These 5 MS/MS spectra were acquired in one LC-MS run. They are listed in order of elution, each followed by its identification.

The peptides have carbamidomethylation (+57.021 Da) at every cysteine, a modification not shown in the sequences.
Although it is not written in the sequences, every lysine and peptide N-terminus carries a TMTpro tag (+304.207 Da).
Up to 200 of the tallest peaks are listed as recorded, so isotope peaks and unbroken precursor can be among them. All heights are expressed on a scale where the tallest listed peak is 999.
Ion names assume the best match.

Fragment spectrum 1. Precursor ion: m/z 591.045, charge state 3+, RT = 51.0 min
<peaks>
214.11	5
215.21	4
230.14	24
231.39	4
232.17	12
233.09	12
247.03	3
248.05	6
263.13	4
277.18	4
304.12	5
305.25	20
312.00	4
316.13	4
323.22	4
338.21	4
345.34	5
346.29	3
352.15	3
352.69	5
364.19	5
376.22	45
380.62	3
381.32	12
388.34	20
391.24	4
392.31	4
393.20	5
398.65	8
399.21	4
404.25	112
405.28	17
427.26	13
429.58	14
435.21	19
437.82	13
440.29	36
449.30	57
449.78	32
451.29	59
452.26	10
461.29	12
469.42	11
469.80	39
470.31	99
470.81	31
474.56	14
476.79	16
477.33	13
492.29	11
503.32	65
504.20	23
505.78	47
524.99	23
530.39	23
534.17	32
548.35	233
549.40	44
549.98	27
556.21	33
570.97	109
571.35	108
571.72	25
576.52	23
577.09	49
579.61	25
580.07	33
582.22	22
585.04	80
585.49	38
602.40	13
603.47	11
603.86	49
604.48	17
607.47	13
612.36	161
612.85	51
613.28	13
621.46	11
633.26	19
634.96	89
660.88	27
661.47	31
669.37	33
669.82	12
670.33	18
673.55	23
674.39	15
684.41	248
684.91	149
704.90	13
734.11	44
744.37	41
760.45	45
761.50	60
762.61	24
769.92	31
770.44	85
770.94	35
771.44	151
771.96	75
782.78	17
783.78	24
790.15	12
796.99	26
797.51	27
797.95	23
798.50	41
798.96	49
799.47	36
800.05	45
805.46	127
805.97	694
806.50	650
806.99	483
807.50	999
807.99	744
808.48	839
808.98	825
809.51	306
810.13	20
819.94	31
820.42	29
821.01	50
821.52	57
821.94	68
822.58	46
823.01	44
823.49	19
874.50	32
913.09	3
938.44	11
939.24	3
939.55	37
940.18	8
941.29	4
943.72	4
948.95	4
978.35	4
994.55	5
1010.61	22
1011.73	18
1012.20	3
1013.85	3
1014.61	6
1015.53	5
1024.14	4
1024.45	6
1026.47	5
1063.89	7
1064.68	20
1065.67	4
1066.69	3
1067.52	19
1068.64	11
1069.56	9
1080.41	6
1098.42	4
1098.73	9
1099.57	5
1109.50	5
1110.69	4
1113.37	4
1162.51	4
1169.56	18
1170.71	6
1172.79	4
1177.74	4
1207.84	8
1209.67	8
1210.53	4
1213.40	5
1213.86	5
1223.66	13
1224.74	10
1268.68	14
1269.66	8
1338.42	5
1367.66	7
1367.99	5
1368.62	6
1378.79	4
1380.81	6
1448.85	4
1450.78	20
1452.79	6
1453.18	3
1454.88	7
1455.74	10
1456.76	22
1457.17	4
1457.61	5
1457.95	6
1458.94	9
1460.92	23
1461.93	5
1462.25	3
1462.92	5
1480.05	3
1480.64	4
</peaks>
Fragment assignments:
376.22	a1
404.25	b1
405.28	b1 isotope
449.30	b6 2+
451.29	y1
452.26	y1 isotope
503.32	b2
504.20	b2 isotope
505.78	b7 2+
530.39	y2-H2O
548.35	y2
549.40	y2 isotope
549.98	y7 2+
585.04	p-H2O 3+
612.36	b9 2+
634.96	y9 2+
660.88	b10 2+
673.55	b4
684.41	y10 2+
760.45	b5
761.50	y4
762.61	y4 isotope
874.50	y5
1010.61	b7
1011.73	b7 isotope
Sequence: VVVASHLGRPK, 90%
Molecular formula: C68[13C]14H141N19[15N]4O19 | Share of listed intensity explained: 15% | Backbone bonds with an ion: 8 of 10 | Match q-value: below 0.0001

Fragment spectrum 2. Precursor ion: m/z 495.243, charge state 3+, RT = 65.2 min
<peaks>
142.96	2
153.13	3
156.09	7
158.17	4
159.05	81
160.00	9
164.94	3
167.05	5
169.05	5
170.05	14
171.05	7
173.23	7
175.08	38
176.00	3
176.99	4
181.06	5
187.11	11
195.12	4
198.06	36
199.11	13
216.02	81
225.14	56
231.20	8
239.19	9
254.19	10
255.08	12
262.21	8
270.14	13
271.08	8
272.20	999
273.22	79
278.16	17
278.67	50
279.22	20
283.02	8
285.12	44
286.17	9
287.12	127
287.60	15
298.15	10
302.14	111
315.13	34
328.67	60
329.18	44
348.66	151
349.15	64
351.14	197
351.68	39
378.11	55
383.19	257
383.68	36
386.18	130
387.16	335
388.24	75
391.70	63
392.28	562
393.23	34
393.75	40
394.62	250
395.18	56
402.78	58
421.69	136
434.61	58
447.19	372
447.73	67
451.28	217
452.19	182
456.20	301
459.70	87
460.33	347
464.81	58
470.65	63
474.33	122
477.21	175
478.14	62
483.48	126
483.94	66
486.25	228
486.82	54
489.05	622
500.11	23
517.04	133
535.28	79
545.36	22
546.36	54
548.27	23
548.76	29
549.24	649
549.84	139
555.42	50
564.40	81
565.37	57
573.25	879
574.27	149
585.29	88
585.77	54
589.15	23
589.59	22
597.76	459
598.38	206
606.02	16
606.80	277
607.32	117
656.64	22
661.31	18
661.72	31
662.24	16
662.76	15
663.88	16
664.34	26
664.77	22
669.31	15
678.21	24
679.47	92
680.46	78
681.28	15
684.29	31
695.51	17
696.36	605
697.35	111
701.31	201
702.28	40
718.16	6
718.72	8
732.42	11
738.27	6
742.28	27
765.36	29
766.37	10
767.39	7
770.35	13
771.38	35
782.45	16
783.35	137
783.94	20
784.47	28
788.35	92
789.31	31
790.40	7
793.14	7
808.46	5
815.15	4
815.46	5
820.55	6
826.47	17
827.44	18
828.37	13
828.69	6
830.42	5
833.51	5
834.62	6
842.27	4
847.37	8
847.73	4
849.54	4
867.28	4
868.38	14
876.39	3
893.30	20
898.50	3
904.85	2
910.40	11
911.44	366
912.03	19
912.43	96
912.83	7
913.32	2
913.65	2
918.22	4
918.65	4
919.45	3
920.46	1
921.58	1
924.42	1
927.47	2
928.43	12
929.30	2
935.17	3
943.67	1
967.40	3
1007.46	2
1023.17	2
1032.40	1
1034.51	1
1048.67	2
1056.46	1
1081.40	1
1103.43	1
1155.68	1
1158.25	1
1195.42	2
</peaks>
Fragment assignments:
159.05	imm(W)
175.08	y1
272.20	y2
287.12	y4 2+
348.66	b3 2+
351.14	y5 2+
383.19	b4-H2O 2+
386.18	y6-NH3 2+ or y6-H2O 2+
387.16	y3
388.24	y3 isotope
392.28	b4 2+ or a1
394.62	y6 2+
447.19	b5-H2O 2+
456.20	b5 2+
459.70	y7-NH3 2+ or y7-H2O 2+
549.24	b2 or b6 2+
573.25	y4
574.27	y4 isotope
597.76	b7-H2O 2+
606.80	b7 2+
684.29	y5-NH3
696.36	b3
697.35	b3 isotope
701.31	y5
702.28	y5 isotope
765.36	b4-H2O
766.37	b4-H2O isotope
783.35	b4
788.35	y6
789.31	y6 isotope
911.44	b5
Sequence: DEFSQWDPR, 99%
Molecular formula: C60[13C]7H95N15[15N]2O21 | Share of listed intensity explained: 57% | Backbone bonds with an ion: 6 of 8 | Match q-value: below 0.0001

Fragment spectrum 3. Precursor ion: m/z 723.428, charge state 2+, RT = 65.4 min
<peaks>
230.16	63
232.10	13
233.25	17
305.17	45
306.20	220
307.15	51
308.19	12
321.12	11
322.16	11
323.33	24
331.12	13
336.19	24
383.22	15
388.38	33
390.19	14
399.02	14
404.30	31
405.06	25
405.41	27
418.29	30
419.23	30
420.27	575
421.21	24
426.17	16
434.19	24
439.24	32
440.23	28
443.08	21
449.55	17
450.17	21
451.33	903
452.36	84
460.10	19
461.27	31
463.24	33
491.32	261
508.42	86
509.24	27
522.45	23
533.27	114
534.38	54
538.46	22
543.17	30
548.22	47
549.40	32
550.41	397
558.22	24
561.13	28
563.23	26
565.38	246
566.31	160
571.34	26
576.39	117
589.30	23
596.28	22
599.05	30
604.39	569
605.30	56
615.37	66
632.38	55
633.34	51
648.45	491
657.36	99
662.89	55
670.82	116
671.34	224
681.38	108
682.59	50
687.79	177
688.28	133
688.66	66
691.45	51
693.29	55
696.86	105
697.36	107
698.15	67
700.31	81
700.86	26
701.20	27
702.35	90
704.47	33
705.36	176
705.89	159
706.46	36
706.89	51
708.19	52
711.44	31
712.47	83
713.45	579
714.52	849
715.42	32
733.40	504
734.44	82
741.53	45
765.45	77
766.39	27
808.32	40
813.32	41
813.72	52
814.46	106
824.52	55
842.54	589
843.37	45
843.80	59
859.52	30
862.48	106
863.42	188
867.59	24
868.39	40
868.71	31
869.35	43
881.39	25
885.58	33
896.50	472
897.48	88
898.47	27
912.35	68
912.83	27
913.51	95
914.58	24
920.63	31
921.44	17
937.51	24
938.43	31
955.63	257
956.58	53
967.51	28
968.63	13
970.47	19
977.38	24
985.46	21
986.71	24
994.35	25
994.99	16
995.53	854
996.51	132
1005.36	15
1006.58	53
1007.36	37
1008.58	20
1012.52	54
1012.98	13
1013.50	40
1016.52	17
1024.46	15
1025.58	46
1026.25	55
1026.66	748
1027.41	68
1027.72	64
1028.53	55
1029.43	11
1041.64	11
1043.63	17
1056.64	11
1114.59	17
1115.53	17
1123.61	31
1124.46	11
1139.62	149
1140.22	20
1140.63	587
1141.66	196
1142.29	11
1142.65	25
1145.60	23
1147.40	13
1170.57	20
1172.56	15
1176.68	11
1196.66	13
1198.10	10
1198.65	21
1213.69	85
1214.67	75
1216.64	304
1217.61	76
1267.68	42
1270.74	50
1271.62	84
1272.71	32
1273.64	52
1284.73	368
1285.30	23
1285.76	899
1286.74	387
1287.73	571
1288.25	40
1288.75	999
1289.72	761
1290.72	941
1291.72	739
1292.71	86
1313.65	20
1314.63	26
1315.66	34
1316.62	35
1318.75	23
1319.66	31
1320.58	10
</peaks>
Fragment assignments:
420.27	b1
421.21	b1 isotope
451.33	y1
452.36	y1 isotope
491.32	b2
550.41	y2
576.39	a3
604.39	b3
605.30	b3 isotope
713.45	y3
714.52	p-H2O 2+
733.40	b4
734.44	b4 isotope
824.52	y4-H2O
842.54	y4
843.37	y4 isotope
896.50	b5
897.48	b5 isotope
955.63	y5
956.58	y5 isotope
995.53	b6
996.51	b6 isotope
1026.66	y6
Sequence: DAIEYVK, 99%
Molecular formula: C54[13C]14H110N10[15N]4O19 | Share of listed intensity explained: 36% | Backbone bonds with an ion: 6 of 6 | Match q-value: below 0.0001

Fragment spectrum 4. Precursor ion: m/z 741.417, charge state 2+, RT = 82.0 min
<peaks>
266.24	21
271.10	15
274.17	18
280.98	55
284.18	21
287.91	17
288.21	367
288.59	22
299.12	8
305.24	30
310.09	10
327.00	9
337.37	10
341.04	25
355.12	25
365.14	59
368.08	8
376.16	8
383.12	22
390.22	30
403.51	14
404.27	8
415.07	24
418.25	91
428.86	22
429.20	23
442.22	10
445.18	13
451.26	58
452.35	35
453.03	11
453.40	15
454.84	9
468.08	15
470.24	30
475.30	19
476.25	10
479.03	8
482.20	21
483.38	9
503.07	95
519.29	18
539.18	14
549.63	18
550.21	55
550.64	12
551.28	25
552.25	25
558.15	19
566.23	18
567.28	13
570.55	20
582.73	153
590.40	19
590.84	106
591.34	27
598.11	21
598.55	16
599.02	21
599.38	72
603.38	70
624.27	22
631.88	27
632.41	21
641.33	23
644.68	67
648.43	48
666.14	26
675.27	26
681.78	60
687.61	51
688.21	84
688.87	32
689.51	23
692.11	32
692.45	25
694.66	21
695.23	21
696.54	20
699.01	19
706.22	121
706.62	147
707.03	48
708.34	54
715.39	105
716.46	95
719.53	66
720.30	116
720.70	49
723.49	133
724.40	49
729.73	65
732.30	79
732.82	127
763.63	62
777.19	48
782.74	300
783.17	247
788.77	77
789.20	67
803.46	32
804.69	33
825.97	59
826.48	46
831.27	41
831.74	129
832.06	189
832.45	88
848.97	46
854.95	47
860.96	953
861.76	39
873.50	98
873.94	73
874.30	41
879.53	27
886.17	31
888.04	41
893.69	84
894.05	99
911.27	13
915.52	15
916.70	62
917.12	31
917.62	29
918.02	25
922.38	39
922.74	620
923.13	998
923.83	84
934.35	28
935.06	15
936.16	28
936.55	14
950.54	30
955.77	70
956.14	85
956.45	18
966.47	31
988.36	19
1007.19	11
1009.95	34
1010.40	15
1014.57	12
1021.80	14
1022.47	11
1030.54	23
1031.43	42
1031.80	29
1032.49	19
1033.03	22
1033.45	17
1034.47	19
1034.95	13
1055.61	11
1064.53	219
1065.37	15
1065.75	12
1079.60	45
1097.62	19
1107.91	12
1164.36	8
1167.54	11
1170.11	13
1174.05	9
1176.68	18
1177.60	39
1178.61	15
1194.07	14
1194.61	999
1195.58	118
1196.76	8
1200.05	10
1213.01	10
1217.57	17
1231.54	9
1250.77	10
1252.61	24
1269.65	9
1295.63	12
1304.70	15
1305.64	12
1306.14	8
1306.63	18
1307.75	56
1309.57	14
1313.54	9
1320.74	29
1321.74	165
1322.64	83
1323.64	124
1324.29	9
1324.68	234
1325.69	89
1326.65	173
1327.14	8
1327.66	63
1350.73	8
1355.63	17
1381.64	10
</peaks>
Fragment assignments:
288.21	y2
390.22	a1
418.25	b1
603.38	b3
803.46	b5
879.53	y7
950.54	b6
1064.53	y9
1065.37	y9 isotope
1079.60	b7
1177.60	b8-NH3
1178.61	b8-NH3 isotope
1194.61	b8
1195.58	b8 isotope
1307.75	b9
Sequence: IGQLSFEDLR, 99%
Molecular formula: C60[13C]7H109N15[15N]2O20 | Share of listed intensity explained: 17% | Backbone bonds with an ion: 7 of 9 | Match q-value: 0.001

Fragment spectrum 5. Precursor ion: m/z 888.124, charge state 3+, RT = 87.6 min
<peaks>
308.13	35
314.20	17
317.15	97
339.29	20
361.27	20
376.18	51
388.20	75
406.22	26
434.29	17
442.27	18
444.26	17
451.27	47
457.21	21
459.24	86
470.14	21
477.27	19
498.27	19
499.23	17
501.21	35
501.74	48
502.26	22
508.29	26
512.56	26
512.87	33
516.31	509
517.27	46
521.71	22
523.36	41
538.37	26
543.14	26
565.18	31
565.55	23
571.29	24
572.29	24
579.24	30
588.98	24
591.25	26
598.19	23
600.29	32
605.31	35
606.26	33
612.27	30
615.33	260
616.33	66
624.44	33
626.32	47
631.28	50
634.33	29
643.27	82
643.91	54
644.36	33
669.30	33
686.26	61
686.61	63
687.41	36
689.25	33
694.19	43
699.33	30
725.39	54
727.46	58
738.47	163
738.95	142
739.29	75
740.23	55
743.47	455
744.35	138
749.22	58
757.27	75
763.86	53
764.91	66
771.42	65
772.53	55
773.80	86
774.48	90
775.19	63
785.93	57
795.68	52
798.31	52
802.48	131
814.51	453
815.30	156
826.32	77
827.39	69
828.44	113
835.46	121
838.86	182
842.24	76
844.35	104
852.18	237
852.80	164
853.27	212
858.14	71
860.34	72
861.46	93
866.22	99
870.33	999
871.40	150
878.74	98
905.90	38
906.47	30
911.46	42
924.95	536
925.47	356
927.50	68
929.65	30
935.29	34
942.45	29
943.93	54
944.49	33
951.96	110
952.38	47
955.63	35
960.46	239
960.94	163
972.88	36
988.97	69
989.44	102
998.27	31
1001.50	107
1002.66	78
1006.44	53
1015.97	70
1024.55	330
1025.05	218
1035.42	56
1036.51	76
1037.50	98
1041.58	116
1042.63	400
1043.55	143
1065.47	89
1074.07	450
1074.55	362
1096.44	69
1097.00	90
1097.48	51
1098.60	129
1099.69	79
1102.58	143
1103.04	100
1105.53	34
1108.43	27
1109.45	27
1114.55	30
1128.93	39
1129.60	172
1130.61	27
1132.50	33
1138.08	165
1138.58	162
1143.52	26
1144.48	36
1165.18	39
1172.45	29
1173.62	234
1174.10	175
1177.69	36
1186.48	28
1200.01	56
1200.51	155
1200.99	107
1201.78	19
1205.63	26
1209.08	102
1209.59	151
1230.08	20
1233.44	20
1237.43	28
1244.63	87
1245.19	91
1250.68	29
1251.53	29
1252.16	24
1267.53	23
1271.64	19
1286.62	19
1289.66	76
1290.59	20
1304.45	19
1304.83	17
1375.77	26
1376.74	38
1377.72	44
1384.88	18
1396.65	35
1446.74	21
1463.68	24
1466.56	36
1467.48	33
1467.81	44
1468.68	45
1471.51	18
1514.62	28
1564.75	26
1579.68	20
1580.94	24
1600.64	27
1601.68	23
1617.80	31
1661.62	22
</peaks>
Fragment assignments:
317.15	y3
376.18	b1
388.20	y4
459.24	y5
516.31	y6
517.27	y6 isotope
523.36	b2
615.33	y7
616.33	y7 isotope
643.91	y15 2+
727.46	b4
743.47	y9
744.35	y9 isotope
814.51	y10
828.44	b5
924.95	b15 2+
927.50	y11
960.46	b16 2+
989.44	b17 2+
1024.55	b18 2+
1041.58	y12
1042.63	b7
1043.55	b7 isotope
1074.07	b19 2+
1098.60	y13
1099.69	y13 isotope
1102.58	b20 2+
1129.60	b8
1130.61	b8 isotope
1138.08	b21 2+
1173.62	b22 2+
1209.59	b23 2+
1244.63	b24 2+
1286.62	y15
1289.66	b9
1290.59	b9 isotope
1376.74	b10
1463.68	b11
1564.75	b12
Sequence: AFGFTTLSCSSTGNLAGAVGAAAAR, 99%
Molecular formula: C108[13C]7H185N31[15N]2O37S | Share of listed intensity explained: 37% | Backbone bonds with an ion: 22 of 24 | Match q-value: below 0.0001

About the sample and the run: The sample was taken from Streptomyces formicae. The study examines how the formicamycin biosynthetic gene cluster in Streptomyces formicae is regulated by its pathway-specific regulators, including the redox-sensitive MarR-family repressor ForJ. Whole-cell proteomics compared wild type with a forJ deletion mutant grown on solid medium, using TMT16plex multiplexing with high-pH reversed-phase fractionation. Sample details: material: whole-cell biomass; medium: SFM agar; time: 5 days growth. The protease here was trypsin. The instrument in this experiment was Orbitrap Eclipse; ions were fragmented by CID. The fragment scans are low resolution (about ±0.5 m/z).